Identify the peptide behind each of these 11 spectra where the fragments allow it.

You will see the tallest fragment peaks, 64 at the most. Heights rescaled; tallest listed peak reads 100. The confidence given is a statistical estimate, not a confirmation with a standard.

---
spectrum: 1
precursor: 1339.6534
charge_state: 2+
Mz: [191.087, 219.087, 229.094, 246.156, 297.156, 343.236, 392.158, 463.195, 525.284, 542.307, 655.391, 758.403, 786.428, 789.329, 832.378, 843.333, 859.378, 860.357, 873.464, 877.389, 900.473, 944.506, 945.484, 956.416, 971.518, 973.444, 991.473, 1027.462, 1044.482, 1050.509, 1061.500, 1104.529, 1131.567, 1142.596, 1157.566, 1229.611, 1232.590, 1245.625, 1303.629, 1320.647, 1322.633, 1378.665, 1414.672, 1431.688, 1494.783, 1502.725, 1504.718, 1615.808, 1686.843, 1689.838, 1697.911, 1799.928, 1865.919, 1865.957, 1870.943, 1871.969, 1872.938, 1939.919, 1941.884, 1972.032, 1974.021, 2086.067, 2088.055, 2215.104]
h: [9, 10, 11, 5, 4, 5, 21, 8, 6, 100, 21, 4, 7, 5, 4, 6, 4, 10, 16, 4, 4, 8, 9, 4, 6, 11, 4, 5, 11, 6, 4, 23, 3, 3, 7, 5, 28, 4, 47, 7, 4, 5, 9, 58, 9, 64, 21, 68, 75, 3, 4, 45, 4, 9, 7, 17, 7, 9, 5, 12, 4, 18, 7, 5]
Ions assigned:
- 229.094: b2
- 246.156: y2
- 297.156: internal PAQ
- 392.158: b3
- 463.195: b4
- 525.284: y5-NH3
- 542.307: y5
- 655.391: y6
- 786.428: y7
- 859.378: b8-H2O
- 860.357: b8-NH3
- 873.464: y8
- 877.389: b8
- 900.473: y17 2+
- 944.506: y9
- 973.444: b9-NH3
- 1044.482: b10-NH3
- 1061.500: b10
- 1104.529: y10
- 1157.566: b11-NH3
- 1232.590: y11
- 1245.625: b12
- 1303.629: y12
- 1414.672: y13-NH3
- 1431.688: y13
- 1502.725: y14
- 1615.808: y15
- 1686.843: y16
- 1799.928: y17
- 1972.032: y19
- 2086.067: y20
Match: NNYAQNTALALAQAQC(cam)ASMLPAQAR via the M+2 peak 0.99

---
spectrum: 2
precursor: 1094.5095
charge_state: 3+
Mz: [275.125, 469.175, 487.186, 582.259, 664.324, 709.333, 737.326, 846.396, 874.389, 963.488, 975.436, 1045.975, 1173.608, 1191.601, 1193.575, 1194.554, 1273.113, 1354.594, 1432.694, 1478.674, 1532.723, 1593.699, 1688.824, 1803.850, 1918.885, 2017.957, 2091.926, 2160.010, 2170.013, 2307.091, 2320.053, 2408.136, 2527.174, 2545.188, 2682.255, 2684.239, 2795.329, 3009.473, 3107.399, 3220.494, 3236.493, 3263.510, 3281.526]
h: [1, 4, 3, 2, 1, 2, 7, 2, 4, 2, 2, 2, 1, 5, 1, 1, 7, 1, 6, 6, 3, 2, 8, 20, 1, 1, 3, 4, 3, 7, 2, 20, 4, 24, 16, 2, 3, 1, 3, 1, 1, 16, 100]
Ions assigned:
- 275.125: internal HH
- 469.175: b4-H2O
- 487.186: b4
- 582.259: b5-H2O
- 664.324: y6
- 709.333: y12-H2O 2+
- 737.326: b6
- 846.396: a7
- 874.389: b7
- 963.488: y8
- 975.436: b8
- 1191.601: y10
- 1273.113: y22 2+
- 1478.674: b13
- 1532.723: y13
- 1593.699: b14
- 1688.824: y14
- 1803.850: y15
- 1918.885: y16
- 2017.957: y17
- 2160.010: y19
- 2307.091: y20
- 2408.136: y21
- 2527.174: y22-H2O
- 2545.188: y22
- 2682.255: y23
- 2795.329: y24
- 3009.473: y26
- 3107.399: b27
- 3281.526: prec
Match: C(pyrocam)ELTLHHTFAAVDDRPEDVEWITTATDR 0.70; alternatively something unlisted 0.30

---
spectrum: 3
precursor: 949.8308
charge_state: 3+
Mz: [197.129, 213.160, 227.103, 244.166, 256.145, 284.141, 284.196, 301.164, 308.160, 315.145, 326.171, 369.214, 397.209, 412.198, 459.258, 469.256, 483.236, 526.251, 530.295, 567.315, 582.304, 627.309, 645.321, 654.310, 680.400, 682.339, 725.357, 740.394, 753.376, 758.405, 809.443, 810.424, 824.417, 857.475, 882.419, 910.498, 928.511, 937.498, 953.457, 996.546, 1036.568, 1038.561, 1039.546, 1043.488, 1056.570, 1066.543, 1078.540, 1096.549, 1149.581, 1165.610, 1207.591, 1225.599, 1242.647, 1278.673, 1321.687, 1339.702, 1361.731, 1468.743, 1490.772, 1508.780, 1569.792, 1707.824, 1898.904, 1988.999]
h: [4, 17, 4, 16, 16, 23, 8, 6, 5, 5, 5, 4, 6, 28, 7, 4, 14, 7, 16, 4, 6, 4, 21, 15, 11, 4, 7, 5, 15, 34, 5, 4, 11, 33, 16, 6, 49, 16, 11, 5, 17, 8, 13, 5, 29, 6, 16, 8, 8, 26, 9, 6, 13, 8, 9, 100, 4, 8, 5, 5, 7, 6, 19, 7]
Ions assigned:
- 213.160: b2
- 227.103: internal PE
- 244.166: y2
- 256.145: internal PW-CO
- 284.141: internal PW
- 284.196: b3
- 315.145: internal WQ
- 397.209: internal VAPE
- 412.198: internal PWQ
- 459.258: y5
- 483.236: internal PWQA
- 526.251: internal PEGIE
- 530.295: y6
- 567.315: b6
- 582.304: internal PWQAV
- 627.309: y7-H2O
- 645.321: y7
- 654.310: internal PEGIEQ
- 680.400: b7
- 740.394: y8-H2O
- 758.405: y8
- 809.443: b8
- 857.475: y9
- 910.498: y10-H2O
- 928.511: y10
- 937.498: b9
- 1036.568: b10
- 1038.561: y11-H2O
- 1039.546: y11-NH3
- 1056.570: y11
- 1165.610: b11
- 1242.647: y12
- 1321.687: y13-H2O
- 1339.702: y13
- 1361.731: b13-H2O
- 1468.743: y14
- 1490.772: b14-H2O
- 1508.780: b14
- 1569.792: y15
Match: LVAPEGIEQVELTEPWQAVIDAGGTPK 0.99

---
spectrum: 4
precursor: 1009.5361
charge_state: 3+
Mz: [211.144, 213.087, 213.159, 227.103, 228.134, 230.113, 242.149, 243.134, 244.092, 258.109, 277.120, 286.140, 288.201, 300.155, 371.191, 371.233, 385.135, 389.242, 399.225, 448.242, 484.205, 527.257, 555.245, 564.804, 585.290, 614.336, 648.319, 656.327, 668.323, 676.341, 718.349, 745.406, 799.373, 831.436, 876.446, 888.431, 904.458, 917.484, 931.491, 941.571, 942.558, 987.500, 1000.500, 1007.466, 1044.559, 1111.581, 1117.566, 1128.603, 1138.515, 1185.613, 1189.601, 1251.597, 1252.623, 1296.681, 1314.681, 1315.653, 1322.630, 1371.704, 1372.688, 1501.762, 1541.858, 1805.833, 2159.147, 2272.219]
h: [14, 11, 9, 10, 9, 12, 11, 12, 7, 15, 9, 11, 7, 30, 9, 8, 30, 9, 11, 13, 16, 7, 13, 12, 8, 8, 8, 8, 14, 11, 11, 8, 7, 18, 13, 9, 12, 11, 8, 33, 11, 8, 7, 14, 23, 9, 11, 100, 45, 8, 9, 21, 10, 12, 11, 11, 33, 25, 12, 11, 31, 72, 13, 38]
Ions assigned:
- 300.155: b3
- 371.233: y3-H2O
- 389.242: y3
- 399.225: b4
- 585.290: b6
- 656.327: b7
- 1044.559: y10
- 1314.681: y26 2+
- 1372.688: b14
- 1541.858: y15
- 2159.147: y21
- 2272.219: y22
Match: LADVDAAVIN(deam)GNFAIGAQLKPSTDALALEK 0.75; alternatively LADVDAAVINGN(deam)FAIGAQLKPSTDALALEK 0.10; alternatively something unlisted 0.15
These differ only in where the modification sits.

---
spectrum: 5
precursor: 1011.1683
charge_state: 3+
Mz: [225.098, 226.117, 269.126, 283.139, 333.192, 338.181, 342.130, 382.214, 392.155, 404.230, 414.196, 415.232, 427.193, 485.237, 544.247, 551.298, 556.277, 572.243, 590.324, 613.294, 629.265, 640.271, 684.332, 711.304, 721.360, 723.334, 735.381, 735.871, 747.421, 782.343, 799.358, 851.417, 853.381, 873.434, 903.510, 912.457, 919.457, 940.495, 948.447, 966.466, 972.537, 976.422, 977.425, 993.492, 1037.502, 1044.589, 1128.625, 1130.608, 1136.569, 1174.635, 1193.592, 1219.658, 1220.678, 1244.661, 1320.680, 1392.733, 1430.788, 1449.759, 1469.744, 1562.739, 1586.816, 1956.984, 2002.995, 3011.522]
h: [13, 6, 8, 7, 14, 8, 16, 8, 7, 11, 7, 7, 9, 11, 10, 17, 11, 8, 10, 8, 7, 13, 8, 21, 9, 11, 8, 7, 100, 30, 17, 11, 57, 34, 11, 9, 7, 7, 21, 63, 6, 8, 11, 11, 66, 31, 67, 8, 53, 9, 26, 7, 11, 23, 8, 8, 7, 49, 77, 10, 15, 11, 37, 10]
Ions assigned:
- 226.117: internal PQ
- 269.126: internal GPN
- 283.139: internal PQG
- 333.192: y2
- 342.130: internal PED
- 404.230: y3
- 415.232: y7-NH3 2+
- 427.193: b9 2+
- 551.298: y4
- 640.271: b6
- 711.304: b7
- 735.381: y13 2+
- 747.421: y6
- 782.343: b8
- 853.381: b9
- 903.510: y8
- 948.447: b10-H2O
- 966.466: b10
- 1037.502: b11
- 1128.625: y10
- 1136.569: b12
- 1193.592: b13
- 1469.744: y13
Match: STQDHAAAAIAVGPNGTPEDPQGVPVFAWK 0.99

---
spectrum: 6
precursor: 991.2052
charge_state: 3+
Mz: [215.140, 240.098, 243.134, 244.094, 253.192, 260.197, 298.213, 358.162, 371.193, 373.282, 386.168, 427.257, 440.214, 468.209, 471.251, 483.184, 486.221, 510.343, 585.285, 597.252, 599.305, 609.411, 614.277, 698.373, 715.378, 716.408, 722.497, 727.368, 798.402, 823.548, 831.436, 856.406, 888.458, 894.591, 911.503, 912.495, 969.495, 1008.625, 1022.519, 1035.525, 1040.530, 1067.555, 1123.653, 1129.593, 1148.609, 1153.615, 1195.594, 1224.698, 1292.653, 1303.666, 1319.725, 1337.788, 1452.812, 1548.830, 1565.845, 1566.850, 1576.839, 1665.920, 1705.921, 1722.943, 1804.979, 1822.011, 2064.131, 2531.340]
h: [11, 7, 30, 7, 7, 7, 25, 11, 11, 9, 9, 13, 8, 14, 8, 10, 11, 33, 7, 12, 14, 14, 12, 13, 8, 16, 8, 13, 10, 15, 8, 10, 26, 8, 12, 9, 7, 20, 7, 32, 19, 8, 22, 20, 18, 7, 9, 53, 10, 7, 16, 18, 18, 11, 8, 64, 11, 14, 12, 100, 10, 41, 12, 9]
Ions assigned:
- 716.408: y7
- 831.436: y8
- 888.458: y9
- 1035.525: y10
- 1148.609: y11
Match: GNVASIGYGLAAIGPGVGVGIIFGN(deam)GTQALAR 0.60; alternatively something unlisted 0.40

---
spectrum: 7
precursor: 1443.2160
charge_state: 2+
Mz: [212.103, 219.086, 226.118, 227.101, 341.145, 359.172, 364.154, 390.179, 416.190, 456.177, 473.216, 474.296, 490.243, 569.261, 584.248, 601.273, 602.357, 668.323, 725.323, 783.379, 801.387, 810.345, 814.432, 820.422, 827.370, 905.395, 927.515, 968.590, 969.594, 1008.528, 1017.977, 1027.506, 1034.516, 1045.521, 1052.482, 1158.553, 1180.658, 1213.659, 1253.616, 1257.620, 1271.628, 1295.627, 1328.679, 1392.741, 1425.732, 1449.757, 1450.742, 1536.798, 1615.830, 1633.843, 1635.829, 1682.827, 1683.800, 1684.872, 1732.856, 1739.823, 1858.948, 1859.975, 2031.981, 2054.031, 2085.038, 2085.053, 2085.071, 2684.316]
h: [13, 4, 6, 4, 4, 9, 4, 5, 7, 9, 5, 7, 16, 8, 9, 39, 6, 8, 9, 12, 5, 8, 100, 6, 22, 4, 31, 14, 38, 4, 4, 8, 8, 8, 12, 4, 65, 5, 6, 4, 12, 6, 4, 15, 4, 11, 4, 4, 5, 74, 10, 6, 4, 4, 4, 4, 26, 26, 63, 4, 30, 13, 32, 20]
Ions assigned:
- 212.103: internal PN
- 226.118: internal QP
- 227.101: internal PE
- 341.145: internal PDQ
- 359.172: internal PNF
- 390.179: internal FGGQ
- 416.190: internal PNFG
- 473.216: internal PNFGG
- 474.296: y4
- 569.261: internal PDQDL
- 601.273: internal PNFGGQ
- 602.357: y5
- 668.323: internal PDQDLV
- 783.379: b8-H2O
- 801.387: b8
- 814.432: y7
- 927.515: y8
- 1034.516: y20-NH3 2+
- 1180.658: y11
- 1392.741: y13
- 1449.757: y14
- 1536.798: y15
- 1615.830: y16-H2O
- 1633.843: y16
- 1858.948: y18
- 2085.053: y20
Match: SIPNFGGQPEPQPSGPDGPVLPDQDLVK 0.90

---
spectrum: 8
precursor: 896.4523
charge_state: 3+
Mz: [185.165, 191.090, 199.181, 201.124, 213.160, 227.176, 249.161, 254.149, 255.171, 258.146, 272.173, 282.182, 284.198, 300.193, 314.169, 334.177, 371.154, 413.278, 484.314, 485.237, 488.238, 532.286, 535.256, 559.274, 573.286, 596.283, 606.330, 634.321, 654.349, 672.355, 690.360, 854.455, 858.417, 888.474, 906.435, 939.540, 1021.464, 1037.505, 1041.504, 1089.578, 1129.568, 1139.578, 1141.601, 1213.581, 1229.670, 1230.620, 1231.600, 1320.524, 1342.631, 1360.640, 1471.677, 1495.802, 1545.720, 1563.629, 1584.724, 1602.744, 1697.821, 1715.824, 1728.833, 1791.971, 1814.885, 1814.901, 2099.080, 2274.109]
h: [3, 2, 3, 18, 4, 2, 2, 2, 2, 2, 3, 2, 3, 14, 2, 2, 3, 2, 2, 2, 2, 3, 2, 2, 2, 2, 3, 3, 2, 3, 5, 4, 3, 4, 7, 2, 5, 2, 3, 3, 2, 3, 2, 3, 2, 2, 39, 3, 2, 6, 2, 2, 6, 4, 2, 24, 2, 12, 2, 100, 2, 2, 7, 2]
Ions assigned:
- 185.165: internal LV-CO
- 201.124: b2
- 213.160: internal LV
- 258.146: internal SAV
- 282.182: b3-H2O
- 284.198: internal VLA
- 300.193: b3
- 413.278: b4
- 484.314: b5
- 532.286: y4
- 672.355: y6-H2O
- 690.360: y6
- 854.455: b9-H2O
- 858.417: y16 2+
- 906.435: y8
- 1021.464: y9
- 1037.505: y20 2+
- 1213.581: y11-H2O
- 1231.600: y11
- 1342.631: y12-H2O
- 1360.640: y12
- 1471.677: y13-NH3
- 1545.720: y14
- 1584.724: y15-H2O
- 1602.744: y15
- 1697.821: y16-H2O
- 1715.824: y16
- 1814.885: y17
- 2274.109: y22
Match: SLVLAETSAVLGGQEPLDSEGTHTFK via the M+1 peak 0.99

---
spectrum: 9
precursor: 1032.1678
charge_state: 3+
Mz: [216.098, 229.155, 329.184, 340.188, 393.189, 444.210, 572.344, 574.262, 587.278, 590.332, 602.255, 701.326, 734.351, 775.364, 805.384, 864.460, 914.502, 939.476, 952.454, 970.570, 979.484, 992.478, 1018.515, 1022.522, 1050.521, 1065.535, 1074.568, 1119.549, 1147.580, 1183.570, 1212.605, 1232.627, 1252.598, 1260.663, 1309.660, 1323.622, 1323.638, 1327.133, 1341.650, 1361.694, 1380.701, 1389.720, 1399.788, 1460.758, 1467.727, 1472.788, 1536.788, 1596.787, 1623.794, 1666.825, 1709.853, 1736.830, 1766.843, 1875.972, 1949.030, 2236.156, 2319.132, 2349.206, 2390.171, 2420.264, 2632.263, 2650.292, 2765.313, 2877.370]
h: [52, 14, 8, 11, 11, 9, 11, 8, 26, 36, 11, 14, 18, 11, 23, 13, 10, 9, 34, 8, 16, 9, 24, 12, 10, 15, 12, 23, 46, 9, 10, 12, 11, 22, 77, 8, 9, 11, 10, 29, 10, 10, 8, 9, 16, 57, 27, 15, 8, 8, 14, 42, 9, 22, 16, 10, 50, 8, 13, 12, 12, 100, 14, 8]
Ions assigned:
- 216.098: b2
- 329.184: b3
- 444.210: b4
- 587.278: y5
- 734.351: y6
- 775.364: b7
- 805.384: y7
- 952.454: y8
- 1065.535: y9
- 1212.605: y10
- 1309.660: y11
- 1380.701: y12
- 1467.727: y13
- 1596.787: y14
- 1709.853: y15
- 1766.843: b16-H2O
- 2319.132: y20
- 2390.171: y21
- 2632.263: y23-H2O
- 2650.292: y23
- 2765.313: y24
Match: SQLDPYAPHTHHLESAPFLFAFPGEER via the M+1 peak 0.99

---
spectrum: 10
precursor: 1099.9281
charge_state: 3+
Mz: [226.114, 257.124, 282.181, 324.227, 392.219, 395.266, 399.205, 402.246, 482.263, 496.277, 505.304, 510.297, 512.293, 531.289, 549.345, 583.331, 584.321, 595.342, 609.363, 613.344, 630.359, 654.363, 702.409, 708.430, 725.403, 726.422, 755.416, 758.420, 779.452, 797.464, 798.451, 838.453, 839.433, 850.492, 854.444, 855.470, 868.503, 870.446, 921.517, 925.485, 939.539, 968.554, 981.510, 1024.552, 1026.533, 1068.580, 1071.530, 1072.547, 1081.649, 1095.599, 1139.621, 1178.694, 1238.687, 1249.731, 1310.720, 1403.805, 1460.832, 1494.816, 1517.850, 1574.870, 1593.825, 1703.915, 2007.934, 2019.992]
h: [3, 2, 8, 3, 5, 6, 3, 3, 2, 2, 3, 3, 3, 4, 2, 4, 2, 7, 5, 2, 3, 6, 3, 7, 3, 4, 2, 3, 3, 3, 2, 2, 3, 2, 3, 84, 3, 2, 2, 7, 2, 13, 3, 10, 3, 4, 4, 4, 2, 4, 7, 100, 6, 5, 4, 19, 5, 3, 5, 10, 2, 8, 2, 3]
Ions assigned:
- 257.124: internal AGQ
- 282.181: internal APL
- 324.227: internal PLL
- 395.266: internal APLL
- 399.205: internal PGML
- 402.246: y3
- 512.293: internal PGMLL
- 531.289: y4
- 549.345: internal PLLPQ
- 583.331: internal PGMLLA
- 613.344: b6
- 630.359: y5
- 702.409: y13 2+
- 726.422: b7
- 758.420: y6
- 779.452: b8-H2O
- 797.464: b8
- 838.453: y7-NH3
- 850.492: b9-H2O
- 855.470: y7
- 868.503: b9
- 921.517: b10-H2O
- 939.539: b10
- 968.554: y8
- 1068.580: b11
- 1081.649: y9
- 1139.621: b12
- 1178.694: y10
- 1238.687: b13
- 1249.731: y11
- 1403.805: y13
- 1460.832: y14
- 1494.816: b16
- 1517.850: y15
- 1574.870: y16
- 1703.915: y17
Match: LTPGMLLAAAEAVAGQVEGGGPGAPLLPQVENLR via the M+1 peak 0.99

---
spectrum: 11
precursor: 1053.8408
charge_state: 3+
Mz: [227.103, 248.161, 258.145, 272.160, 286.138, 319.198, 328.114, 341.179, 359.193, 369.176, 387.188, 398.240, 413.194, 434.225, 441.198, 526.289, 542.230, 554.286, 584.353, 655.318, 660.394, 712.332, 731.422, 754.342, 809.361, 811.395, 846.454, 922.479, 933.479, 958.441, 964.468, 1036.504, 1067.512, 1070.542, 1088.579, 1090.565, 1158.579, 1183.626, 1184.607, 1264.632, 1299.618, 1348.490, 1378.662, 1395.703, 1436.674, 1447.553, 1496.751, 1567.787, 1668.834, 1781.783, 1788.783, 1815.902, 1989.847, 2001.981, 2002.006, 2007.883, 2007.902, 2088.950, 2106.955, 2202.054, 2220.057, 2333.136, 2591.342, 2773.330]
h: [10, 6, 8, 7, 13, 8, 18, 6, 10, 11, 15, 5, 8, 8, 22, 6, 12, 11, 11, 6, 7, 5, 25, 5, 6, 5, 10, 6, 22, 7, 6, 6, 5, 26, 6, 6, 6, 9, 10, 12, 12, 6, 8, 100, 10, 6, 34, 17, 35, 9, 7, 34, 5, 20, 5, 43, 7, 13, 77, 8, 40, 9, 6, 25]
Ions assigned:
- 258.145: a3
- 272.160: internal GLT
- 286.138: b3
- 328.114: internal PDD
- 359.193: a4
- 369.176: b4-H2O
- 387.188: b4
- 441.198: internal PDDL
- 554.286: internal PDDLI
- 584.353: y6
- 731.422: y7
- 809.361: b8-H2O
- 846.454: y8
- 933.479: y9
- 1070.542: y10
- 1183.626: y11
- 1395.703: y13
- 1496.751: y14
- 1567.787: y15
- 1668.834: y16
- 1815.902: y17
- 2001.981: y18
- 2202.054: y20-H2O
- 2220.057: y20
- 2333.136: y21
- 2773.330: y25
Match: N(deam)GLTPDDLISMWFTATPDLHSDFPAVAAR 0.80; alternatively something unlisted 0.20

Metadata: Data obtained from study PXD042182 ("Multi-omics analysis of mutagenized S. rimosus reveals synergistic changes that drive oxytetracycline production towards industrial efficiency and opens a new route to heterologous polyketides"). The sample under study is from Streptomyces rimosus subsp. rimosus. Digestion: trypsin. MS used: Q Exactive HF. Fragment peaks have been charge-reduced to 1+ wherever their charge could be determined.